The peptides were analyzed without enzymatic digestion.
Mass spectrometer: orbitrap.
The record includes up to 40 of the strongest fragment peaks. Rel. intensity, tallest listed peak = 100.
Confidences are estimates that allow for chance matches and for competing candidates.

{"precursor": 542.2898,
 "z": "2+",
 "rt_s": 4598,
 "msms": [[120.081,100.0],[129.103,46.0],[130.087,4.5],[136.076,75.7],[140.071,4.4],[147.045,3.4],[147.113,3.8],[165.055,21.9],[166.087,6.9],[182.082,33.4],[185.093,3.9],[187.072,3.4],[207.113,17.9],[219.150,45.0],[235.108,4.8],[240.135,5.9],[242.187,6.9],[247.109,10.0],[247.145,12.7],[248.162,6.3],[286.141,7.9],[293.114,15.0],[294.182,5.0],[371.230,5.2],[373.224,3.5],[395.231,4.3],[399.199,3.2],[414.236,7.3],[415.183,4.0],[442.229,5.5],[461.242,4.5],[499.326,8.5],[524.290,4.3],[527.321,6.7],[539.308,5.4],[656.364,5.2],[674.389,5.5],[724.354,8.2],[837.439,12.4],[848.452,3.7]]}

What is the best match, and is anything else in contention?
FVLKEGVEY
Match probability: 99%

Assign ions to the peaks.
182.08 = y(1), 724.35 = y(6), 837.44 = y(7), 247.15 = b(2), 674.39 = b(6), 293.11 = y(2)-H2O, 219.15 = a(2), 187.07 = internal EG, 242.19 = internal LK, 286.14 = internal EGV, 371.23 = internal LKE, 414.24 = internal KEGV, 415.18 = internal EGVE, 120.08 = F immonium, 136.08 = Y immonium

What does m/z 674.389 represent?
The signal at m/z 674.389 corresponds to b(6), namely the first 6 residues (FVLKEG), charge 1+.